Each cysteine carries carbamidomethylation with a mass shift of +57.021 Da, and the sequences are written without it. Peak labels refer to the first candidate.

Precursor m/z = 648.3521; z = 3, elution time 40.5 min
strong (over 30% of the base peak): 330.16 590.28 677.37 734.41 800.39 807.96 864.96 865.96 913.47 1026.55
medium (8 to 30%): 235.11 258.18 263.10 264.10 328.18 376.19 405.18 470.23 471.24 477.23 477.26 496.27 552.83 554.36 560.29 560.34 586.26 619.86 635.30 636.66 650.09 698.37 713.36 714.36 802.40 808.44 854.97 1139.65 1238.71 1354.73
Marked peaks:
470.23	y4
713.36	y6 +KD
800.39	y7 +S
913.47	y8 +L
1026.55	y9 +L
1139.65	y10 +L
1238.71	y11 +V
619.86	y11 2+
677.37	y12 2+ +D
864.96	y15 2+ +DFI
330.16	b3 +TLD
477.23	b4 +F
328.18	IDV internal
376.19	LDF internal
Candidate peptides:
1) TLDFIDVLLLSKDEHGK 99%
Modified residues: none | Formula: C88H143N21O28 | Theoretical neutral mass: 1942.0411 Da | Error: -3.4 ppm | Bond coverage: 11 of 16 | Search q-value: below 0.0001 | From protein: Cytochrome P450 4F3 (Cyp4f3, Q99N16) | Observed mass: 1942.034 Da | Residues the ladder does not order: T1-L2, K12-D13, E14-K17

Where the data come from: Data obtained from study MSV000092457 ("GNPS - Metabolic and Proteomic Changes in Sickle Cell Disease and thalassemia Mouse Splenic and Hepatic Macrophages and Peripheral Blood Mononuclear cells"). Source species: Mus musculus. Recorded for this sample: material: spleen macrophages; health: beta-thalassemia; genotype: Hbbth3/+ (heterozygous beta1/beta2 globin deletion). Protease used: trypsin. Tandem mass spectra were obtained on timsTOF Pro 2.